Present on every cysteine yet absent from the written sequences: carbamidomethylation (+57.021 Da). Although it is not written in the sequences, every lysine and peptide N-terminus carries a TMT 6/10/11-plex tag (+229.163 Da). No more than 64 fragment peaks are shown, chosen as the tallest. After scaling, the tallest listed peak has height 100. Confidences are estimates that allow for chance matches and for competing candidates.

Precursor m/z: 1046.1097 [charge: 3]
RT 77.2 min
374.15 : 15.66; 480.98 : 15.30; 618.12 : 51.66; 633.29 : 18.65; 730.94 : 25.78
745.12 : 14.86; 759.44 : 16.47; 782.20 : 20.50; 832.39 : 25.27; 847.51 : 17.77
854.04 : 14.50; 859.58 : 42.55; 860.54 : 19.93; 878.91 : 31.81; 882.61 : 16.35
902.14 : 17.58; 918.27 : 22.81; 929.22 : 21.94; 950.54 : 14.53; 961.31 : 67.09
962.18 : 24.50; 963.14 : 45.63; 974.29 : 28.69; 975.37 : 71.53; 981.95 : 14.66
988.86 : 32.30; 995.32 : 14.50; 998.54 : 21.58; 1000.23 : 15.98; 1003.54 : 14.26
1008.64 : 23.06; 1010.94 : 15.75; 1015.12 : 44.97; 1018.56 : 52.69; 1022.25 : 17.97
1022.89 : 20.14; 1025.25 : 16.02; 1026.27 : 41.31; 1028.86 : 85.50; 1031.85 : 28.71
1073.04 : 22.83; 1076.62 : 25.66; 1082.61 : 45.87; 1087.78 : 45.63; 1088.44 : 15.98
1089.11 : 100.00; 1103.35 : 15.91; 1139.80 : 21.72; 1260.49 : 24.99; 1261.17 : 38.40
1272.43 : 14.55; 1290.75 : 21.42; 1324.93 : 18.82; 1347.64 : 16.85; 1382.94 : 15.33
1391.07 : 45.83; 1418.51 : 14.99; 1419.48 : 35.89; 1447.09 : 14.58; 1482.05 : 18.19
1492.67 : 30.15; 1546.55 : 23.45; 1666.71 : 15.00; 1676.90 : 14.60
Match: GAAEGEDDEAEDEERLDDEVDEDQAR 99%
PTMs: only the fixed ones
Elemental formula: C120[13C]4H191N34[15N]O60
Error: -0.1 ppm
Backbone bonds with an ion: 14 of 25
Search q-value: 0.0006
Protein: DNA-directed RNA polymerase subunit (PAPYR_4329, A0ABQ8UK52)
Neutral mass: 3135.307 Da
Order taken from the database: G1-G5, E6-D7, E11-D12, R15-D17, V20-D21, Q24-A25
Fragment assignments:
374.15 : 15.66 (y3); 480.98 : 15.30 (?); 618.12 : 51.66 (y5); 633.29 : 18.65 (?); 730.94 : 25.78 (y12^2)
745.12 : 14.86 (?); 759.44 : 16.47 (?); 782.20 : 20.50 (?); 832.39 : 25.27 (y7); 847.51 : 17.77 (?)
854.04 : 14.50 (?); 859.58 : 42.55 (b7 or y14^2); 860.54 : 19.93 (?); 878.91 : 31.81 (?); 882.61 : 16.35 (?)
902.14 : 17.58 (?); 918.27 : 22.81 (?); 929.22 : 21.94 (?); 950.54 : 14.53 (?); 961.31 : 67.09 (y8)
962.18 : 24.50 (y8 M+1); 963.14 : 45.63 (?); 974.29 : 28.69 (b8); 975.37 : 71.53 (?); 981.95 : 14.66 (y16^2)
988.86 : 32.30 (?); 995.32 : 14.50 (?); 998.54 : 21.58 (?); 1000.23 : 15.98 (?); 1003.54 : 14.26 (?)
1008.64 : 23.06 (?); 1010.94 : 15.75 (?); 1015.12 : 44.97 (?); 1018.56 : 52.69 (?); 1022.25 : 17.97 (?)
1022.89 : 20.14 (?); 1025.25 : 16.02 (?); 1026.27 : 41.31 (?); 1028.86 : 85.50 (?); 1031.85 : 28.71 (?)
1073.04 : 22.83 (y18-18^2); 1076.62 : 25.66 (y9); 1082.61 : 45.87 (?); 1087.78 : 45.63 (?); 1088.44 : 15.98 (b18^2)
1089.11 : 100.00 (?); 1103.35 : 15.91 (b9); 1139.80 : 21.72 (y19^2); 1260.49 : 24.99 (b21^2); 1261.17 : 38.40 (y21^2)
1272.43 : 14.55 (?); 1290.75 : 21.42 (?); 1324.93 : 18.82 (b22^2); 1347.64 : 16.85 (?); 1382.94 : 15.33 (?)
1391.07 : 45.83 (?); 1418.51 : 14.99 (b12); 1419.48 : 35.89 (?); 1447.09 : 14.58 (?); 1482.05 : 18.19 (b25^2)
1492.67 : 30.15 (?); 1546.55 : 23.45 (?); 1666.71 : 15.00 (?); 1676.90 : 14.60 (?)

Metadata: The origin of the sample is Paratrimastix pyriformis. Sample details: material: cells; tmt channels: differential centrifugation subcellular fractions (LOPIT). Protease used: trypsin. Instrument: Orbitrap Fusion (fragmentation by CID). Low-resolution MS/MS; allow 0.5 m/z on fragment masses.